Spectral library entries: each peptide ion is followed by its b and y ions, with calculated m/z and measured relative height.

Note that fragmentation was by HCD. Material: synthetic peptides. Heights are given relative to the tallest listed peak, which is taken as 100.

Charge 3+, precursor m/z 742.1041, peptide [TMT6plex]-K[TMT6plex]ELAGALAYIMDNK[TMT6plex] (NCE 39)
358.739 9 b2²⁺
368.697 1 y4²⁺
376.276 11 y1
415.281 7 b3²⁺
450.800 10 b4²⁺
479.310 22 b5²⁺
490.319 34 y2
514.829 68 b6²⁺
571.371 70 b7²⁺
587.428 2 b1
605.346 25 y3
606.889 100 b8²⁺
688.421 27 b9²⁺
716.471 2 b2
736.386 41 y4
744.963 6 b10²⁺
829.555 2 b3
849.470 15 y5
867.997 2 b12²⁺
900.592 2 b4
957.613 2 b5
1012.534 9 y6
1028.651 6 b6
1083.571 6 y7
1141.734 3 b7
1212.772 5 b8
1324.713 1 y10
1375.835 2 b9

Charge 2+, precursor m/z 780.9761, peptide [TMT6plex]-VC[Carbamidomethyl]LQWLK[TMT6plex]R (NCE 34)
175.119 97 y1
329.239 95 b1
480.303 6 y5²⁺
489.269 93 b2
532.377 22 y2
602.353 54 b3
645.461 21 y3
693.920 17 b7²⁺
730.412 100 b4
831.540 31 y4
916.491 60 b5
959.599 20 y5
1029.575 44 b6
1072.683 18 y6
1232.714 97 y7

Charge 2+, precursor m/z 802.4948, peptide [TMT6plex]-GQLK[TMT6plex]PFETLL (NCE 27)
245.186 1 y2
287.192 4 b1
415.250 5 b2
528.334 6 b3
565.360 8 b6²⁺
629.882 42 b7²⁺
680.405 55 b8²⁺
719.397 12 y6
736.948 100 b9²⁺
885.592 17 b4
1076.655 3 y7
1129.713 1 b6
1189.739 2 y8

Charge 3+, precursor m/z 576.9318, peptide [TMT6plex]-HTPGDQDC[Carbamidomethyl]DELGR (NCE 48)
175.119 47 y1
184.118 15 b1²⁺
232.140 32 y2
234.642 7 b2²⁺
311.679 4 b4²⁺
345.224 44 y3
367.229 100 b1
369.193 7 b5²⁺
468.277 48 b2
474.267 45 y4
589.294 22 y5
622.351 5 b4
737.378 10 b5
749.325 24 y6
864.352 9 y7

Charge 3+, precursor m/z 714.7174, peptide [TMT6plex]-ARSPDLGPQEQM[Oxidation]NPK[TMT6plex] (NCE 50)
229.158 14 b2²⁺
237.168 4 y2²⁺
272.674 5 b3²⁺
301.207 15 b1
321.200 2 b4²⁺
376.276 52 y1
378.714 83 b5²⁺
435.256 4 b6²⁺
457.308 13 b2
463.766 17 b7²⁺
473.328 100 y2
512.293 12 b8²⁺
544.340 4 b3
576.322 13 b9²⁺
587.371 8 y3
640.843 5 b10²⁺
641.393 5 b4
756.420 45 b5
869.504 6 b6
926.526 13 b7
1023.578 2 b8
1151.637 1 b9
1280.680 1 b10

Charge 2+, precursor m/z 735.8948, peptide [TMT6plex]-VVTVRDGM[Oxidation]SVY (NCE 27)
182.081 10 y1
281.150 7 y2
329.239 81 b1
392.766 10 b5²⁺
428.307 35 b2
450.279 86 b6²⁺
478.790 7 b7²⁺
529.355 20 b3
552.308 9 b8²⁺
595.824 37 b9²⁺
628.423 21 b4
645.358 100 b10²⁺
784.524 5 b5
899.551 7 b6
942.435 8 y8
1043.483 23 y9
1142.551 61 y10

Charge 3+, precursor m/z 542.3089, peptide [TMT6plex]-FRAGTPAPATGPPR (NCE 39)
175.119 23 y1
185.116 1 y3²⁺
264.150 1 y5²⁺
267.173 14 b2²⁺
272.172 5 y2
302.692 2 b3²⁺
331.203 6 b4²⁺
348.195 47 y7²⁺
369.224 19 y3
377.239 4 b1
381.727 23 b5²⁺
383.714 2 y8²⁺
426.246 33 y4
430.253 26 b6²⁺
432.240 3 y9²⁺
465.772 81 b7²⁺
514.298 19 b8²⁺
527.294 65 y5
533.340 2 b2
549.817 36 b9²⁺
598.331 47 y6
600.340 20 b10²⁺
624.844 2 y13²⁺
628.851 63 b11²⁺
661.398 2 b4
677.377 6 b12²⁺
695.383 100 y7
725.904 5 b13²⁺
762.446 6 b5
766.421 16 y8
863.473 22 y9
930.536 14 b7
964.521 1 y10
1021.543 3 y11
1092.580 3 y12
1098.626 1 b9
1256.695 1 b11

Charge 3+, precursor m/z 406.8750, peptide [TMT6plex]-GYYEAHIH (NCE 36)
136.078 100 immonium Y
156.077 31 y1
203.614 10 y3²⁺
239.132 2 y4²⁺
269.161 19 y2
287.192 52 b1
406.220 6 y3
450.255 85 b2
477.257 5 y4
606.299 3 y5
613.318 25 b3
742.361 13 b4
813.398 3 b5

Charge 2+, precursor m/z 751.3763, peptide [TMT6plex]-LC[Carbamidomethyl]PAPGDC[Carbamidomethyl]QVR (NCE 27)
175.119 33 y1
274.187 3 y2
343.254 82 b1
402.246 3 y3
416.193 2 y7²⁺
451.711 2 y8²⁺
500.237 1 y9²⁺
503.285 91 b2
562.277 100 y4
580.253 15 y10²⁺
600.338 3 b3
671.375 49 b4
677.304 1 y5
734.325 2 y6
825.449 2 b6
831.378 19 y7
902.415 3 y8
940.476 38 b7
999.468 39 y9
1100.507 2 b8
1159.498 23 y10
1228.565 4 b9
1327.634 4 b10

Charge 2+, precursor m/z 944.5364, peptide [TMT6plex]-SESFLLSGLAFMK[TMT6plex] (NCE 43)
317.202 33 b1
376.276 71 y1
446.245 60 b2
507.316 45 y2
533.277 78 b3
654.385 37 y3
680.345 100 b4
725.422 30 y4
793.429 83 b5
838.506 7 y5
895.527 15 y6
906.513 33 b6
982.559 23 y7
993.545 12 b7
1050.567 22 b8
1095.643 10 y8
1163.651 11 b9
1208.727 3 y9
1234.688 9 b10
1355.796 2 y10
1381.756 2 b11
1442.828 2 y11
1512.797 1 b12